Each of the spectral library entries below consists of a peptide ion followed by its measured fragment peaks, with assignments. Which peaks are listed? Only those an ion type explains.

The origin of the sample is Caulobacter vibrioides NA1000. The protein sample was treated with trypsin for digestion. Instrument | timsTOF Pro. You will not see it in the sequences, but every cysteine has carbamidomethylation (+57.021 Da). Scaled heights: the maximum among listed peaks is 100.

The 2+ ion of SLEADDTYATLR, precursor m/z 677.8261
• (330.164 29%) <b3>
• (460.285 63%) <y4>
• (504.741 13%) <y9-NH3++>
• (623.347 49%) <y5>
• (724.396 16%) <y6>
• (839.428 54%) <y7>
• (954.453 49%) <y8>
• (1025.485 96%) <y9>
• (1136.520 20%) <y10-H2O>
• (1154.534 100%) <y10>
Posterior probability: 99%